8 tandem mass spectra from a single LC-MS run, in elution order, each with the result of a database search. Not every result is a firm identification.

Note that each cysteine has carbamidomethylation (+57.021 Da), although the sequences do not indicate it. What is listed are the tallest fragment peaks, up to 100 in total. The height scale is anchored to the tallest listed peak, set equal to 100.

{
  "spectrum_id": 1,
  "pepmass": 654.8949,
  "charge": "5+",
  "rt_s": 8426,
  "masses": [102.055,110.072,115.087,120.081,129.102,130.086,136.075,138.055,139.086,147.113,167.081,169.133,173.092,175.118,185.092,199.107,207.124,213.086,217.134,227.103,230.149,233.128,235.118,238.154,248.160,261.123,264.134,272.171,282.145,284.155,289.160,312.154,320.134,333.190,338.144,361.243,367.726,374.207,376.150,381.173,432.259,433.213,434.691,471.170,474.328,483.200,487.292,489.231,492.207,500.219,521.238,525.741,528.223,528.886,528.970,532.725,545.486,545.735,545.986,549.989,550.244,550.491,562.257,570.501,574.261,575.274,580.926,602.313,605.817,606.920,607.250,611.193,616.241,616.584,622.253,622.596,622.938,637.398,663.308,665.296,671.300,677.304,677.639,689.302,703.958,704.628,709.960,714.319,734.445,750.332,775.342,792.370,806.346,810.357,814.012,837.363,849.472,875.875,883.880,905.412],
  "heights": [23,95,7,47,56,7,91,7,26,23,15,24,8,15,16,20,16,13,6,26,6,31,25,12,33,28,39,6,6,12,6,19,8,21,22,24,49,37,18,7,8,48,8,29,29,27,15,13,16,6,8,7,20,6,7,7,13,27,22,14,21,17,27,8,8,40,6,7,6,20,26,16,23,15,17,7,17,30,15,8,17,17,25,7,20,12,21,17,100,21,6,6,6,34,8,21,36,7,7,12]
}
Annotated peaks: 102.06 a1; 110.07 imm. H; 129.10 y1-18; 130.09 y1-17; 136.08 imm. Y; 147.11 y1; 173.09 a2; 230.15 y2-18; 248.16 y2; 312.15 int. PVD; 320.13 b3-18; 338.14 b3; 361.24 y3; 367.73 y6^2; 374.21 int. PYL; 376.15 int. DPY; 474.33 y4; 487.29 int. PYLL; 489.23 int. DPYL; 492.21 b9-98^2; 622.25 b16^3; 637.40 y5; 734.45 y6; 849.47 y7
Candidates:
1) EAHHSNTHS[+79.9663]PEVSHPHPPS[+79.9663]PVDPYLLTK	45%
2) EAHHS[+79.9663]NTHSPEVSHPHPPS[+79.9663]PVDPYLLTK	15%
3) EAHHSNTHS[+79.9663]PEVS[+79.9663]HPHPPSPVDPYLLTK	15%
4) EAHHSNT[+79.9663]HSPEVSHPHPPS[+79.9663]PVDPYLLTK	5%
5) anything else	20%
The site of the modification is ambiguous.
Observed mass: 3269.438 Da

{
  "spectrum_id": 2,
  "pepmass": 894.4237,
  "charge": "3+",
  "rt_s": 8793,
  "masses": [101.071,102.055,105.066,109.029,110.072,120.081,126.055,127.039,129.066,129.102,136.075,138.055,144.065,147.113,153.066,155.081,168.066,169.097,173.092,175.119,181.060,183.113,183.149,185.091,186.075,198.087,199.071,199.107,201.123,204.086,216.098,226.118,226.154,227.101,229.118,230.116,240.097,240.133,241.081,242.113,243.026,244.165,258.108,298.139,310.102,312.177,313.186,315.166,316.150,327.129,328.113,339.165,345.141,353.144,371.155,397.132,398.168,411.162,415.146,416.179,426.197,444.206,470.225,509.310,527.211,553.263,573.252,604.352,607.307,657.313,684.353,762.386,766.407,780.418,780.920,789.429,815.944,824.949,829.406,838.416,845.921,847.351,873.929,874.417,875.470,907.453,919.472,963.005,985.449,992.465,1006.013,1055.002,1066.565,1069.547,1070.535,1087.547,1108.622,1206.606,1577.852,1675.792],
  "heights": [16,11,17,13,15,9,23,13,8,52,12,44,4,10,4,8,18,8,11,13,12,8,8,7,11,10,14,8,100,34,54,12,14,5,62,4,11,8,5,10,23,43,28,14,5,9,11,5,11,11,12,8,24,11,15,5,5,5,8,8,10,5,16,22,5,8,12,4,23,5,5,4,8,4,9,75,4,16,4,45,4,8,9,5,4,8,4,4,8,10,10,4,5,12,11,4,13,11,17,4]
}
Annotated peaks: 101.07 imm. Q; 102.06 imm. E; 129.10 y1-18; 147.11 y1; 201.12 a2; 226.12 int. APG; 226.15 y2-18; 229.12 b2; 242.11 int. PGS; 244.17 y2; 298.14 b3-18; 313.19 y3-98; 316.15 b3; 327.13 int. SQE-18; 345.14 int. SQE; 371.16 int. PGSE; 411.16 y3; 426.20 b4-18; 444.21 b4; 470.23 int. PGSEV; 509.31 y5-98; 573.25 b5; 604.35 y11-98^2; 766.41 y7-98; 789.43 y15-98^2; 824.95 y16-98^2; 829.41 y15-18^2; 838.42 y15^2; 847.35 y7-17; 873.93 y16^2; 875.47 y17-98^2; 992.47 y8; 1006.01 y20-98^2; 1055.00 y20^2; 1070.54 y21-98^2; 1087.55 y9-18; 1108.62 y10-98; 1206.61 y10; 1577.85 y15-98
Candidates:
1) DLSQESSSTAPGSEVTIKQEPVS[+79.9663]PK	99%
Modified residues: phosphorylation on S23
Monoisotopic mass: 2680.2481 Da
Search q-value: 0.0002
Observed mass: 2680.249 Da

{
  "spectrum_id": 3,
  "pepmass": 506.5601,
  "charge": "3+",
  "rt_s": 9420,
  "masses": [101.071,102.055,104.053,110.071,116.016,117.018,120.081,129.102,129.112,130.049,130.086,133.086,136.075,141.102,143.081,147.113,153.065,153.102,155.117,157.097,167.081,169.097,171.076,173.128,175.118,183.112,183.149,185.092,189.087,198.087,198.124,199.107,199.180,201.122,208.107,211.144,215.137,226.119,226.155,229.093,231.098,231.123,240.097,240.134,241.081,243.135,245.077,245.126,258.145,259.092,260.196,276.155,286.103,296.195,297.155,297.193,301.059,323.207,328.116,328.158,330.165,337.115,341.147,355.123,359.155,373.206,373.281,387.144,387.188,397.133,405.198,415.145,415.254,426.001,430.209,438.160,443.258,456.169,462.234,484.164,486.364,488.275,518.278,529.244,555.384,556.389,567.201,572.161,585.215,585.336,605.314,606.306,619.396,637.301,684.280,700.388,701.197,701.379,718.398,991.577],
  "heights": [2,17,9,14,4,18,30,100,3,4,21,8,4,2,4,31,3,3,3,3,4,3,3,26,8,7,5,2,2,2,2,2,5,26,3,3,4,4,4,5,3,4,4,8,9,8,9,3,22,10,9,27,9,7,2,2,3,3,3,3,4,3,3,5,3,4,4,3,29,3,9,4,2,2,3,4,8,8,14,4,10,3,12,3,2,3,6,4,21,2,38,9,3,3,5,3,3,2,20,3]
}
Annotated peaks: 102.06 imm. E; 129.10 y1-18; 130.09 y1-17; 147.11 y1; 171.08 b2-18; 189.09 b2; 258.15 y2-18; 276.16 y2; 330.17 int. SLE; 359.16 b4-98; 387.19 y3-18; 405.20 y3; 518.28 y4; 572.16 b5; 605.31 y5; 700.39 y6-18; 701.20 b6; 718.40 y6
Candidates:
1) TSS[+79.9663]TDEVLSLEEK	60%
2) TSST[+79.9663]DEVLSLEEK	25%
3) TS[+79.9663]STDEVLSLEEK	10%
The site of the modification is ambiguous.
Observed mass: 1516.658 Da

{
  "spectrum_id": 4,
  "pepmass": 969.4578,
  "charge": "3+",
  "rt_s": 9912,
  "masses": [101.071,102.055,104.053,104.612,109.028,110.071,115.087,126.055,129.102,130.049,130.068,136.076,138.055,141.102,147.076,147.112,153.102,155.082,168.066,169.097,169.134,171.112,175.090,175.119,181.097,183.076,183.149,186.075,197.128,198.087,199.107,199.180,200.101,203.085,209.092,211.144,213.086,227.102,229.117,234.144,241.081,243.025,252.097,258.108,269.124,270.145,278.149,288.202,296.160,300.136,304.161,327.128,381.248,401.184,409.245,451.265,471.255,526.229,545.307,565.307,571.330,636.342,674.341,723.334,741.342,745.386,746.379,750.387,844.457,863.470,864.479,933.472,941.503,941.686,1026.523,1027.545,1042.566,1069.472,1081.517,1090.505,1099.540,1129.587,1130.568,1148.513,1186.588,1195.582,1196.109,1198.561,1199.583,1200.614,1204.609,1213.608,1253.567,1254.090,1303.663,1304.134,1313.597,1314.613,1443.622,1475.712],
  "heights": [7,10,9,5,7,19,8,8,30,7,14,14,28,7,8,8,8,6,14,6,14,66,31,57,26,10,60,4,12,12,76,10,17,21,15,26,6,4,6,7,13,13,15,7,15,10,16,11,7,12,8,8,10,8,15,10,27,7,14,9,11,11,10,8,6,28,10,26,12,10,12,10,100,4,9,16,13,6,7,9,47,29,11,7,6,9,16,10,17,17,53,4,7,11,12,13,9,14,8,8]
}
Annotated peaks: 101.07 imm. Q; 102.06 imm. E; 104.05 imm. M; 175.09 a2; 175.12 y1; 203.09 b2; 270.15 int. APT; 278.15 int. PTP-18; 296.16 int. PTP; 300.14 b3; 304.16 y2; 401.18 b4; 409.25 int. PTPI; 471.26 y8^2; 545.31 y4; 674.34 y5; 745.39 y6; 844.46 y7; 941.50 y8; 1042.57 y9; 1081.52 b21^2; 1099.54 y21-98^2; 1129.59 y10; 1148.51 y21^2; 1200.61 y11; 1204.61 y23-98^2; 1303.66 y25-98^2; 1304.13 y24^2; 1475.71 y14
Candidates:
1) MAPTPIPTRS[+79.9663]PSDSSTASTPVAEQIER	60%
2) MAPTPIPTRSPS[+79.9663]DSSTASTPVAEQIER	10%
3) MAPTPIPTRSPSDS[+79.9663]STASTPVAEQIER	10%
4) MAPTPIPTRSPSDSS[+79.9663]TASTPVAEQIER	5%
The site of the modification is ambiguous.
Observed mass: 2905.352 Da

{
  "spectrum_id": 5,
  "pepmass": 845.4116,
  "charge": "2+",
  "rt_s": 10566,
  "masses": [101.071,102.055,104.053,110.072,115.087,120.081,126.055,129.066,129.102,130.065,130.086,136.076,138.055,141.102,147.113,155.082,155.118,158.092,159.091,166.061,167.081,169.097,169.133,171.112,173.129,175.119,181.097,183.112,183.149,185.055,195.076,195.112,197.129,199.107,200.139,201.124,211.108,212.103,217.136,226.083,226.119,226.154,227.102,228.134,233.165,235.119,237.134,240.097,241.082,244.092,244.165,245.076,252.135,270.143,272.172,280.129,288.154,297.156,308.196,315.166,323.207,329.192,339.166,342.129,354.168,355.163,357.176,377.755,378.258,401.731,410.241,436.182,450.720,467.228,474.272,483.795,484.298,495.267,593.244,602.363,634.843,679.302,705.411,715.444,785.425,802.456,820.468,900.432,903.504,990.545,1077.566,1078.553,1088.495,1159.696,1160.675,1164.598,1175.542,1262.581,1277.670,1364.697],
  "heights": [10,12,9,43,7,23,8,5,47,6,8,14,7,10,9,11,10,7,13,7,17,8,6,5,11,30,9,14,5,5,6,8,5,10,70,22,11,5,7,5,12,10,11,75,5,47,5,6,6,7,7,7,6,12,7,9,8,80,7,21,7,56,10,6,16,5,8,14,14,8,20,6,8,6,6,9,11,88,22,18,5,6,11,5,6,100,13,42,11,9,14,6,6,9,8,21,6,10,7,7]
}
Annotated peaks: 155.08 int. PG; 158.09 y1-17; 171.11 int. TP-28; 173.13 int. LS-28; 175.12 y1; 181.10 int. TP-18; 183.11 int. LS-18; 195.11 int. PP; 199.11 int. TP; 200.14 a2; 201.12 int. LS; 211.11 b2-17; 228.13 b2; 270.14 int. SLS-18; 288.15 int. SLS; 297.16 b3-18; 308.20 int. PPL; 315.17 b3; 329.19 y3; 401.73 y8-98^2; 410.24 b4-18; 450.72 y8^2; 495.27 y5-98; 593.24 y5; 802.46 y8-98; 900.43 y8; 903.50 y9-98; 1077.57 y11-98; 1164.60 y12-98; 1175.54 y11; 1262.58 y12
Candidates:
1) NLSLSSSTPPLPS[+79.9663]PGR	99%
Modified residues: phosphorylation on S13
Monoisotopic mass: 1688.8135 Da
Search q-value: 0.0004
Observed mass: 1688.809 Da

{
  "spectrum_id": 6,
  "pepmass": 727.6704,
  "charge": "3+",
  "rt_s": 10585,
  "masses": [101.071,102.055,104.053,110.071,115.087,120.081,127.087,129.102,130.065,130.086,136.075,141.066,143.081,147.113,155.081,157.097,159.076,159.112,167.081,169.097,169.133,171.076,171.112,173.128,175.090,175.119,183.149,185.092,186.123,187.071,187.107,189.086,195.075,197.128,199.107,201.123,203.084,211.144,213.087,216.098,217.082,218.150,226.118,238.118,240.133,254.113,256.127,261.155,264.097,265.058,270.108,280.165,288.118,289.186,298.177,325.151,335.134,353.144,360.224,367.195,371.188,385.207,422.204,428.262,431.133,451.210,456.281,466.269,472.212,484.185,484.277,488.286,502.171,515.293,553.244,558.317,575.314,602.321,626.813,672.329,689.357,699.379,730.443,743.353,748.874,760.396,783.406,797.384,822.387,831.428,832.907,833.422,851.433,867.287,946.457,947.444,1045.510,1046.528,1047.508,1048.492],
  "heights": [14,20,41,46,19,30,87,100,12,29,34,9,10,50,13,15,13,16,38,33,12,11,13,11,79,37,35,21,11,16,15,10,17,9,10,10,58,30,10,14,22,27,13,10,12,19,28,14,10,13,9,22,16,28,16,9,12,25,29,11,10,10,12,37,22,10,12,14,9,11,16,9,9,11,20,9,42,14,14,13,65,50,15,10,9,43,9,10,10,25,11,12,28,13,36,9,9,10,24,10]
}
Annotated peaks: 101.07 imm. Q; 104.05 imm. M; 129.10 y1-18; 130.09 y1-17; 147.11 y1; 159.11 a2; 169.10 b2-18; 187.11 b2; 201.12 y2-17; 218.15 y2; 256.13 b3-18; 270.11 int. TDA-18; 280.17 int. SPL-18; 288.12 int. TDA; 289.19 y3; 298.18 int. SPL; 360.22 y4; 371.19 b4; 385.21 int. SSPL; 456.28 a5; 466.27 b5-18; 484.28 b5; 488.29 y5; 575.31 y6; 672.33 y7-17; 689.36 y7; 760.40 y8; 831.43 y9; 946.46 y10; 1047.51 y11
Candidates:
1) VSSPLPS[+79.9663]PSAMTDAANSQAAAK	55%
2) VSSPLPSPS[+79.9663]AMTDAANSQAAAK	35%
3) VSS[+79.9663]PLPSPSAMTDAANSQAAAK	5%
The site of the modification is ambiguous.
Observed mass: 2179.989 Da

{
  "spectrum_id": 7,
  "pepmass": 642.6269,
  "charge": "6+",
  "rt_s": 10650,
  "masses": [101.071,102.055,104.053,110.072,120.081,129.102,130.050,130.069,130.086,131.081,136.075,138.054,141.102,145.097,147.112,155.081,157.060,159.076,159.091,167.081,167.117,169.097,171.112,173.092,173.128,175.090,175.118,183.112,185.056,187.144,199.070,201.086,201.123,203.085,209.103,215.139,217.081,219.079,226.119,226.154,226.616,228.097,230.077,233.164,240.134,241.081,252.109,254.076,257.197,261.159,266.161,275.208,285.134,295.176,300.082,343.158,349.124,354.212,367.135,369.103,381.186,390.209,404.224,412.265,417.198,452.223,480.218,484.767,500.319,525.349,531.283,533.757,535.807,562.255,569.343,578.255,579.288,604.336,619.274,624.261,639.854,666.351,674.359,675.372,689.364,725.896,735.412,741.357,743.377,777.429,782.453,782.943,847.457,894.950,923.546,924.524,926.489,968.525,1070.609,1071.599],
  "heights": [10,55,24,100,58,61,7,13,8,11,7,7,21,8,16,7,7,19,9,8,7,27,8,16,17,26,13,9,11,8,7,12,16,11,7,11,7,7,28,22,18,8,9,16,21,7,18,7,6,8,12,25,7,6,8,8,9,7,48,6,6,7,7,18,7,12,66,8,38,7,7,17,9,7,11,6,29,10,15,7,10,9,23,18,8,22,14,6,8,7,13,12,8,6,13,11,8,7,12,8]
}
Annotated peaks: 102.06 imm. E; 110.07 imm. H; 120.08 imm. F; 129.10 y1-18; 130.09 y1-17; 147.11 y1; 252.11 b2; 257.20 y2-18; 275.21 y2; 343.16 int. NDI; 349.12 b3-18; 367.14 b3; 381.19 int. TAAH; 412.27 y3; 452.22 a4; 480.22 b4; 525.35 y4; 535.81 y11^2; 562.26 b5-17; 579.29 b5; 604.34 y12^2; 639.85 y13^2; 675.37 y14^2; 725.90 y15^2; 923.55 y10; 1070.61 y11
Candidates:
1) HNDIVDS[+79.9663]DS[+79.9663]DAEDRGTLSAELTAAHFGGGGGLLHKK	25%
2) HNDIVDS[+79.9663]DSDAEDRGTLS[+79.9663]AELTAAHFGGGGGLLHKK	25%
3) HNDIVDSDS[+79.9663]DAEDRGTLS[+79.9663]AELTAAHFGGGGGLLHKK	15%
4) HNDIVDS[+79.9663]DSDAEDRGT[+79.9663]LSAELTAAHFGGGGGLLHKK	10%
5) anything else	25%
The site of the modification is ambiguous.
Observed mass: 3849.718 Da

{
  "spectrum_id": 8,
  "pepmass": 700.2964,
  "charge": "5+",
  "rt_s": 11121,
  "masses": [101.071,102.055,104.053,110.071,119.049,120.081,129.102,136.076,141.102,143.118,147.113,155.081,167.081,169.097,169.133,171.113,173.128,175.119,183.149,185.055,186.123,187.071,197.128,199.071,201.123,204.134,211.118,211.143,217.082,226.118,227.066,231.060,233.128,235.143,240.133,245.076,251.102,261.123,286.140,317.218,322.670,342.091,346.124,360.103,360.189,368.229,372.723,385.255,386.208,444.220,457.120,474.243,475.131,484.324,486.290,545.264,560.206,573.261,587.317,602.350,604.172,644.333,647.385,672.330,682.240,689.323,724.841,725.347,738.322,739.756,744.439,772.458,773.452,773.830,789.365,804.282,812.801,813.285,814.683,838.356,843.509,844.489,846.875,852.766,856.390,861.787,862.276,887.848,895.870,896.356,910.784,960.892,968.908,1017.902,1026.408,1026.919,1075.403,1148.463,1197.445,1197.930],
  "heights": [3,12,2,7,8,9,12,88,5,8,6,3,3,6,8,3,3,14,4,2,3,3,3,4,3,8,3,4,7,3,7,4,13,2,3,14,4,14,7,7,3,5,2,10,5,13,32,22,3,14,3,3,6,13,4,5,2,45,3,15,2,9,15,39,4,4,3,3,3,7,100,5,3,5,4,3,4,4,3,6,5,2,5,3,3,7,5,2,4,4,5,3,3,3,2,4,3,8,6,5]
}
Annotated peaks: 102.06 imm. E; 136.08 imm. Y; 141.10 int. PA-28; 169.10 int. PA; 169.13 int. VP-28; 175.12 y1; 183.15 int. PL-28; 197.13 int. VP; 199.07 int. TD-18; 211.12 b2-17; 211.14 int. PL; 217.08 int. TD; 226.12 int. PAG; 227.07 int. DE-18; 231.06 int. DD; 233.13 int. PY-28; 245.08 int. DE; 261.12 int. PY; 342.09 int. DED-18; 346.12 int. TDE; 360.10 int. DED; 360.19 int. YVP; 368.23 y3-17; 372.72 y6^2; 385.26 y3; 444.22 b4; 475.13 int. DEDD; 484.32 y4; 545.26 a5; 573.26 b5; 644.33 a6; 647.39 y5; 672.33 b6; 738.32 b14-98^2; 744.44 y6; 773.83 b15-98^2; 838.36 b16-98^2; 843.51 y7; 895.87 b17-98^2; 1017.90 b19-98^2; 1197.45 b22-98^2
Candidates:
1) ARTDEVPAGGS[+79.9663]RS[+79.9663]EAEDEDDEDYVPYVPLR	99%
Modified residues: phosphorylation on S11 and phosphorylation on S13
Monoisotopic mass: 3496.4345 Da
Observed mass: 3496.446 Da

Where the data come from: Sample: Homo sapiens. Proteins were proteolysed with trypsin. Fragment spectra were generated by HCD and measured on Q Exactive Plus.